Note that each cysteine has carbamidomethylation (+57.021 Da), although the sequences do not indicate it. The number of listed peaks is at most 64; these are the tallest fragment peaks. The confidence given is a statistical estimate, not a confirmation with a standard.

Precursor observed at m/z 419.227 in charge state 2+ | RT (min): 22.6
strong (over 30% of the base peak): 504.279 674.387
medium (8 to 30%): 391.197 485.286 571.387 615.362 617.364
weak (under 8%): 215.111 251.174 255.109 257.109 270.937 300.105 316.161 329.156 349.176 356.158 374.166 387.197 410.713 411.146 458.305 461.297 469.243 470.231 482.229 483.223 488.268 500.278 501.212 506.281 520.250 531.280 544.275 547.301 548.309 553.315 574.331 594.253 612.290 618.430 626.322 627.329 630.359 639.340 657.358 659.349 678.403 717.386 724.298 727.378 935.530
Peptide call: YGIITDR
Confidence in the match: 0.99
Formula: C37H60N10O12
Intensity explained: 60%
Bonds covered: 5 of 6
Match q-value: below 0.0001
Fragment annotation:
374.17 → y3-NH3
391.20 → y3
410.71 → precursor-NH3²⁺
504.28 → y4
548.31 → b5
617.36 → y5
657.36 → y6-NH3
674.39 → y6

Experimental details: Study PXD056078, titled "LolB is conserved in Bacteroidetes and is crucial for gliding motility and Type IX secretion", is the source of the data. Organism of origin: Flavobacterium johnsoniae. Proteolysis: trypsin. Instrument: timsTOF Pro.